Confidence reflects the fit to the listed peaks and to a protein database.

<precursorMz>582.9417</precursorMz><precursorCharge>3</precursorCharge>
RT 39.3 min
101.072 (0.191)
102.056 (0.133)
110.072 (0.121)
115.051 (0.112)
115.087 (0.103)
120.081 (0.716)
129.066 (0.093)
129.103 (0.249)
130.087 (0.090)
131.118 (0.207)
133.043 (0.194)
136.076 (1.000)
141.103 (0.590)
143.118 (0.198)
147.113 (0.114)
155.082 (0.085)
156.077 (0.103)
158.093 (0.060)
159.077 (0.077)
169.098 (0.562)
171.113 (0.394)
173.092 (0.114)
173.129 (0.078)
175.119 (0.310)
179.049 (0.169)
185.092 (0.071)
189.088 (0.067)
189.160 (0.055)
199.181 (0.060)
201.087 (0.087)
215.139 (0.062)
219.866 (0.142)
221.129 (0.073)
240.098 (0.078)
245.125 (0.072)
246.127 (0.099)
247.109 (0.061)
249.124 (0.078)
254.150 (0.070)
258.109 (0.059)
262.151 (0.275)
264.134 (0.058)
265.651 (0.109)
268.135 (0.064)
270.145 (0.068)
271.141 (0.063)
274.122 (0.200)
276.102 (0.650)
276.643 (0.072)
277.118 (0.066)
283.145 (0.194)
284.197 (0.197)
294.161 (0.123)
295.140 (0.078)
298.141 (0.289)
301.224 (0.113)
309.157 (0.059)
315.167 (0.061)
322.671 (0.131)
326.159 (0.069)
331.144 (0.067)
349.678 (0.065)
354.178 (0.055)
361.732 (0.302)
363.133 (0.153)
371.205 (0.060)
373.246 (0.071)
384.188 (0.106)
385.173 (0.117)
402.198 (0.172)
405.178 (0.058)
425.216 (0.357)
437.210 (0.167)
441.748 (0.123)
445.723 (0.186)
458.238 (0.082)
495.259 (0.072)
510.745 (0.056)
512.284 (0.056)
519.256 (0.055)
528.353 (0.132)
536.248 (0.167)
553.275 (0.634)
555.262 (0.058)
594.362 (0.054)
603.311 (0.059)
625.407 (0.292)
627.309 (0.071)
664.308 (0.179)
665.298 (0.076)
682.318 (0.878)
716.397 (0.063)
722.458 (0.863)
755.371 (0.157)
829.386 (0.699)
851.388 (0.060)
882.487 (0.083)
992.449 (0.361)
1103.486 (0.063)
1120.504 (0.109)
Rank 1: PAESK(gg)QYFEQYSR 0.99
PTMs: a diglycine remnant of ubiquitin on K5 | Formula: C77H111N21O26 | Precursor error: +1.3 ppm | Cleavages seen: 11 of 12 | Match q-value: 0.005 | Protein's organism: Homo sapiens | Order taken from the database: P1-A2
Peak annotations:
101.072: immonium Q
102.056: immonium E
120.081: immonium F
136.076: immonium Y
141.103: a2
158.093: y1-NH3
169.098: b2
173.092: internal AE-CO
175.119: y1
201.087: internal AE
240.098: internal EQ-H2O
245.125: y2-NH3
249.124: internal FE-CO
258.109: internal EQ
262.151: y2
268.135: y4-H2O 2+
270.145: a3
277.118: internal FE
298.141: b3
371.205: internal K(gg)Q
385.173: b4
405.178: internal FEQ
425.216: y3
458.238: internal SK(gg)Q
536.248: y4-NH3
553.275: y4
627.309: b5
664.308: y5-H2O
682.318: y5
755.371: b6
829.386: y6
992.449: y7
1103.486: y8-NH3
1120.504: y8

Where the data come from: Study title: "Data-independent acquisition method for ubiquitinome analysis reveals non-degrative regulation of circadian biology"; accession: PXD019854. The sample under study is from Homo sapiens. Sample details: strain: U2OS; material: cells; treatment: MG132 (proteasome inhibitor); dose: 10 µM; time: 4 h; medium: DMEM with 10% fetal bovine serum; extract: diGly (K-ε-GG) antibody enrichment; fraction: pool P1. The peptides result from digestion with trypsin. Instrument used: Q Exactive. Fragmentation used: HCD.